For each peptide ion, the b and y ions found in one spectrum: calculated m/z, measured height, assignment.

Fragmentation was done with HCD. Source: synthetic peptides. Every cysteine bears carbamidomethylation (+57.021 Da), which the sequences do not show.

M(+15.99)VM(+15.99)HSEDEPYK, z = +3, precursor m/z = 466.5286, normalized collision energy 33
BEGIN PEAKS
1004.432 8 y8
991.350 7 b8
867.373 34 y7
862.307 4 b7
780.341 17 y6
747.280 1 b6
651.298 41 y5
625.772 7 y10(2+)
576.237 28 y9(2+)
536.271 16 y4
502.720 19 y8(2+)
496.178 1 b8(2+)
434.190 2 y7(2+)
431.657 4 b7(2+)
407.229 100 y3
394.146 6 b3
310.176 27 y2
309.622 1 b5(2+)
266.106 2 b4(2+)
247.111 4 b2
204.118 11 y3(2+)
147.113 54 y1
END PEAKS

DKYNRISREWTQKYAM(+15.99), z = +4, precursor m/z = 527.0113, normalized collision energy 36
BEGIN PEAKS
853.442 8 b13(2+)
849.923 3 y13(2+)
789.395 10 b12(2+)
725.365 6 b11(2+)
714.851 3 y11(2+)
677.337 4 b5
664.004 6 y15(3+)
647.331 10 b15(3+)
623.652 7 b14(3+)
621.305 100 y14(3+)
581.802 3 b9(2+)
569.297 5 b13(3+)
566.951 16 y13(3+)
528.937 2 y12(3+)
528.249 4 y4
517.281 2 b8(2+)
483.913 2 b11(3+)
407.193 2 b3
400.154 4 y3
395.714 2 b6(2+)
339.172 2 b5(2+)
261.121 1 b4(2+)
244.129 8 b2
237.090 19 y2
166.053 67 y1
END PEAKS

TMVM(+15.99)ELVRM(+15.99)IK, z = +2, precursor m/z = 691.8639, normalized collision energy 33
BEGIN PEAKS
1051.564 20 y8
904.528 22 y7
662.402 20 y5
608.242 11 b5
575.820 20 y9(2+)
563.333 23 y4
479.199 11 b4
332.164 29 b3
260.197 27 y2
233.095 100 b2
147.113 55 y1
END PEAKS

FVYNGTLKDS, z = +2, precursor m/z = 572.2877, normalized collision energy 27
BEGIN PEAKS
996.500 9 y9
923.499 3 b8
897.431 100 y8
734.368 26 y7
620.325 20 y6
563.304 30 y5
519.766 7 b9(2+)
462.256 5 y4
462.253 5 b8(2+)
449.219 8 y8(2+)
410.207 6 b3
349.172 14 y3
247.144 43 b2
221.077 6 y2
106.050 12 y1
END PEAKS